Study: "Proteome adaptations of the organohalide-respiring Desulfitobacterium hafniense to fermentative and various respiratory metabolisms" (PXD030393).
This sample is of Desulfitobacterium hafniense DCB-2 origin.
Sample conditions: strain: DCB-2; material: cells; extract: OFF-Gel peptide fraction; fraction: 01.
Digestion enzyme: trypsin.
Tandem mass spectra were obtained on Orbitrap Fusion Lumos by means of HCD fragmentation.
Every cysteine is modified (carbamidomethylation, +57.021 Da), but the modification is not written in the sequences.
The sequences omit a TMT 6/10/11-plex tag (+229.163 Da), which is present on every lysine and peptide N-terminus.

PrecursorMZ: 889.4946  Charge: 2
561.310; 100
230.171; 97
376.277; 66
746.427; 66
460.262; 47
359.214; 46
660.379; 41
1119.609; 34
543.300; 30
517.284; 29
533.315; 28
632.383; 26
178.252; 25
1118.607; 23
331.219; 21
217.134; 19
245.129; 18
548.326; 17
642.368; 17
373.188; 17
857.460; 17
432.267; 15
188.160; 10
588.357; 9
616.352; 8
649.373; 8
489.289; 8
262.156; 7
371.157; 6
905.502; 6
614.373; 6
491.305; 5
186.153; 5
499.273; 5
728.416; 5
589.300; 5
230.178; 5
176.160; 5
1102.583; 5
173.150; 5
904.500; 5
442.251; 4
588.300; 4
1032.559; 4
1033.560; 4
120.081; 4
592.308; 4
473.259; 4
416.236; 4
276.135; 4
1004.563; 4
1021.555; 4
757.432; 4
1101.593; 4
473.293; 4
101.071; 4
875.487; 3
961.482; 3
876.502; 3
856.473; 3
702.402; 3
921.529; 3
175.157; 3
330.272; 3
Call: ETTVPFQPTGDK
Reliability: 99%
Modifications: only the fixed ones | Formula: C74[13C]8H130N16[15N]2O25 | Theoretical neutral mass: 1776.9664 Da | Precursor mass error: +4.7 ppm | Explained intensity: 79% | Bonds covered: 11 of 11 | From protein: Uncharacterized protein (Dhaf_1141, B8FZX6) | Residues: 74-85 | Organism: Desulfitobacterium hafniense | Stretches of unproven order: none
Explained peaks: 376.277 = y1, 491.305 = y2, 548.326 = y3, 649.373 = y4, 746.427 = y5, 1021.555 = y7, 1118.607 = y8, 359.214 = b1, 460.262 = b2, 561.310 = b3, 660.379 = b4, 757.432 = b5, 904.500 = b6, 1032.559 = b7, 473.293 = y2-H2O, 728.416 = y5-H2O, 856.473 = y6-H2O, 857.460 = y6-NH3, 442.251 = b2-H2O, 543.300 = b3-H2O, 642.368 = b4-H2O, 331.219 = a1, 432.267 = a2, 533.315 = a3, 632.383 = a4, 876.502 = a6, 1004.563 = a7, 217.134 = int(PF-CO), 245.129 = int(PF), 276.135 = int(FQ), 371.157 = int(PTGD), 373.188 = int(PFQ), 101.071 = immonium Q, 120.081 = immonium F, 230.171 = intact tag, 1033.560 = b7+i